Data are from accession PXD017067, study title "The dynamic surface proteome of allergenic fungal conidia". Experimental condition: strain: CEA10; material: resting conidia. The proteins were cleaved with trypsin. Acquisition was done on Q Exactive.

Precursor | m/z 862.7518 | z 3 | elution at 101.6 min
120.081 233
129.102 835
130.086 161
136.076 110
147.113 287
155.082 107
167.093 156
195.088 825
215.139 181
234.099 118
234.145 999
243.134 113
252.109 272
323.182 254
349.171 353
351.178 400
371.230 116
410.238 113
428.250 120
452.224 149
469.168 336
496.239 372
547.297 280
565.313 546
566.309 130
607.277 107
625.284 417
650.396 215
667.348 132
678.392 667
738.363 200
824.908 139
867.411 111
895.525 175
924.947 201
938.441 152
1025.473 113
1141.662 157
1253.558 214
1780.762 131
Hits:
* HGGVTLIKGPSGNDGGNSAEIEFDSK	secure
Matched intensity: 89%
Cleavages seen: 17 of 25
Observed mass: 2585.234 Da
Interpreted peaks:
y1: 147.11
y2: 234.15
y3: 349.17
y4: 496.24
y5: 625.28
y6: 738.36
y7: 867.41
y8: 938.44
y9: 1025.47
y12: 1253.56
y18: 1780.76
b2: 195.09
b3: 252.11
b4: 351.18
b5: 452.22
b6: 565.31
b7: 678.39
b14++: 667.35
b18++: 824.91
b20++: 924.95
y1-H2O: 129.10
y1-NH3: 130.09
y5-H2O: 607.28
b3-H2O: 234.10
b6-H2O: 547.30
a2: 167.09
a4: 323.18
a7: 650.40
int(GP): 155.08
int(TL): 215.14
int(EI): 243.13
int(GVTL): 371.23
immonium F: 120.08